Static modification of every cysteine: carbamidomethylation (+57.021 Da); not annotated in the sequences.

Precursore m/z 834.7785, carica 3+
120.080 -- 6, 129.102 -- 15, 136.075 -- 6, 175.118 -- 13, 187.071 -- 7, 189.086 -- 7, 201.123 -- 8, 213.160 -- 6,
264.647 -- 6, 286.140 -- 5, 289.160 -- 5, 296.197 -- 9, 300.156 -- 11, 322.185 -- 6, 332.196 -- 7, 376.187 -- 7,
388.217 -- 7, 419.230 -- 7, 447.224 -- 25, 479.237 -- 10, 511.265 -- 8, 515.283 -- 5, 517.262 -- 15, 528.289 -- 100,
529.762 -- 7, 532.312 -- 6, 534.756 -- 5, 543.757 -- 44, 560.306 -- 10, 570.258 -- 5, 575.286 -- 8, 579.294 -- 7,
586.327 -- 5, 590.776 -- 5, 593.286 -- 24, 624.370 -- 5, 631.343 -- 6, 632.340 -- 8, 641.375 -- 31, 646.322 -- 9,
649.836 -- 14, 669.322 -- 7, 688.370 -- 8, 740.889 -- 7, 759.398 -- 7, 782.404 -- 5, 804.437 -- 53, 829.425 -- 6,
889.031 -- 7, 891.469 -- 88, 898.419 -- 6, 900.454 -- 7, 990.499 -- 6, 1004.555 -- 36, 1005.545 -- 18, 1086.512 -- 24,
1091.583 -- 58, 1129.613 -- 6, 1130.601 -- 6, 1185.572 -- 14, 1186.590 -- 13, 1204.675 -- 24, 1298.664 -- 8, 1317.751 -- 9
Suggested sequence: TSAKEPSAGAGEVLLSISYLPAANR
Reliability: high, 99%
Alternatives: none close
Calculated monoisotopic mass: 2501.3126 Da
Precursor mass error: +0.4 ppm
Precursor neutral mass: 2501.314 Da
Residues the ladder does not order: T1-S2, A3-K4, P6-A10, P21-A23
Explained peaks: 136.08 = imm(Y), 175.12 = y1, 187.07 = GE internal, 189.09 = b2, 201.12 = LS internal, 213.16 = VL internal, 264.65 = y5^2, 286.14 = GEV internal, 289.16 = y2, 388.22 = b4, 479.24 = b11^2, 511.27 = y5-NH3, 517.26 = b5, 528.29 = y5, 534.76 = b12-H2O^2, 543.76 = b12^2, 593.29 = b13^2, 641.38 = y6, 649.84 = b14^2, 740.89 = b16-H2O^2, 804.44 = y7, 891.47 = y8, 900.45 = b10, 1004.56 = y9, 1086.51 = b12, 1091.58 = y10, 1185.57 = b13, 1204.68 = y11, 1298.66 = b14, 1317.75 = y12

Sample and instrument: The sample: run type: standard. The fragments were produced by HCD. The sample consists of synthetic peptides.